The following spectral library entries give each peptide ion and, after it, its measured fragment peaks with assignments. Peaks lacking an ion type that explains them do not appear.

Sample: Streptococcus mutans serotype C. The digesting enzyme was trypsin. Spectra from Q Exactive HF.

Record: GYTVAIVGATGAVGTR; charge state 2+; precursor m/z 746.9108
136.076 0.074 [immonium Y]
173.128 0.044 [TV-CO internal]
175.119 0.068 [y1]
183.113 0.017 [TV-H2O internal]
185.129 0.020 [AI internal]
193.097 0.096 [a2]
201.124 0.049 [TV internal]
221.092 0.068 [b2]
254.150 0.021 [TVA-H2O internal]
272.161 0.064 [TVA internal]
284.197 0.026 [VAI internal]
301.152 0.017 [ATGA internal]
304.128 0.291 [b3-H2O]
316.162 0.024 [y3-NH3]
322.139 0.181 [b3]
329.181 0.025 [VGAT internal]
333.189 0.065 [y3]
403.196 0.112 [b4-H2O]
421.207 0.055 [b4]
432.253 0.039 [y4]
464.252 0.064 [a5]
474.233 0.118 [b5-H2O]
492.246 0.083 [b5]
503.292 0.025 [y5]
542.302 0.017 [y6-H2O]
560.312 0.168 [y6]
577.329 0.014 [y13-H2O++]
587.320 0.076 [b6-H2O]
605.328 0.041 [b6]
661.362 0.147 [y7]
686.384 0.014 [b7-H2O]
732.397 0.182 [y8]
771.404 0.020 [y9-H2O]
772.392 0.020 [y9-NH3]
789.420 1.000 [y9]
870.471 0.016 [y10-H2O]
888.489 0.883 [y10]
1001.570 0.425 [y11]
1054.606 0.017 [y12-H2O]
1072.609 0.408 [y12]
1171.674 0.051 [y13]
Match confidence: very strong, 99%

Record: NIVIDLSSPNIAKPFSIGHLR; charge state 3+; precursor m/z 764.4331
175.119 0.075 [y1]
183.113 0.124 [LS-H2O internal]
185.164 0.080 [IV-CO internal]
200.139 1.000 [a2]
201.123 0.059 [LS internal]
212.102 0.115 [PN internal]
213.160 0.024 [IV internal]
228.134 0.532 [b2]
325.186 0.087 [PNI internal]
327.202 0.349 [b3]
328.187 0.031 [VID internal]
396.225 0.066 [PNIA internal]
482.285 0.061 [y4]
682.388 0.020 [y6]
725.418 0.095 [y13++]
725.917 0.145 [y13++ isotope]
768.932 0.059 [y14++]
812.447 0.124 [y15++]
829.462 0.029 [y7]
868.989 0.077 [y16++]
869.489 0.089 [y16++ isotope]
909.495 0.024 [y8-NH3]
926.518 0.800 [y8]
983.046 0.084 [y18++]
983.553 0.188 [y18++ isotope]
1032.579 0.037 [y19++]
1054.608 0.130 [y9]
1125.652 0.263 [y10]
1238.744 0.037 [y11]
1449.844 0.192 [y13]
1536.840 0.026 [y14]
Match confidence: very strong, 99%

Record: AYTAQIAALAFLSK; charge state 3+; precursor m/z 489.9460
120.081 0.286 [immonium F]
129.102 0.215 [y1-H2O]
130.086 0.042 [y1-NH3]
136.076 1.000 [immonium Y]
145.097 0.128 [TA-CO internal]
147.113 0.150 [y1]
157.133 0.224 [IA-CO internal]
173.092 0.144 [TA internal]
185.128 0.224 [IA internal]
191.118 0.051 [AF-CO internal]
200.103 0.139 [AQ internal]
207.113 0.526 [a2]
216.135 0.049 [y2-H2O]
219.112 0.173 [AF internal]
234.145 0.421 [y2]
235.108 0.155 [b2]
256.165 0.202 [IAA internal]
283.139 0.044 [TAQ-H2O internal]
301.150 0.196 [TAQ internal]
313.189 0.052 [AQI internal]
318.143 0.176 [b3-H2O]
329.219 0.032 [y3-H2O]
332.195 0.197 [LAF internal]
336.156 0.159 [b3]
347.229 0.347 [y3]
389.180 0.150 [b4-H2O]
403.232 0.089 [ALAF internal]
407.194 0.044 [b4]
494.298 0.287 [y4]
517.240 0.191 [b5-H2O]
518.231 0.031 [b5-NH3]
535.248 0.168 [b5]
565.335 0.540 [y5]
630.323 0.125 [b6-H2O]
648.334 0.093 [b6]
678.418 0.265 [y6]
701.363 0.037 [b7-H2O]
749.454 0.446 [y7]
772.403 0.043 [b8-H2O]
820.495 0.261 [y8]
933.574 0.041 [y9]
Match confidence: very strong, 99%

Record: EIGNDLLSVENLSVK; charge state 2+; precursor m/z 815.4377
129.102 0.123 [y1-H2O]
130.086 0.048 [y1-NH3]
147.113 0.084 [y1]
172.071 0.098 [GN internal]
201.123 0.045 [LS internal]
215.139 0.620 [a2]
225.123 0.178 [b2-H2O]
229.118 0.047 [DL internal]
230.077 0.041 [ND internal]
243.133 0.117 [b2]
246.181 0.057 [y2]
282.144 0.038 [b3-H2O]
287.098 0.254 [GND internal]
333.212 0.199 [y3]
343.160 0.067 [NDL internal]
400.181 0.114 [IGND internal]
430.193 0.039 [SVEN internal]
446.297 0.095 [y4]
511.213 0.555 [b5-H2O]
529.226 0.044 [b5]
560.340 0.168 [y5]
624.299 0.096 [b6-H2O]
625.283 0.069 [b6-NH3]
642.308 0.046 [b6]
671.371 0.041 [y6-H2O]
689.381 0.275 [y6]
788.451 0.234 [y7]
857.471 0.059 [y8-H2O]
875.481 1.000 [y8]
970.559 0.048 [y9-H2O]
988.566 0.702 [y9]
1101.650 0.234 [y10]
1198.675 0.069 [y11-H2O]
1199.660 0.046 [y11-NH3]
1216.673 0.141 [y11]
1370.711 0.050 [y13-NH3]
1387.735 0.264 [y13]
Match confidence: very strong, 99%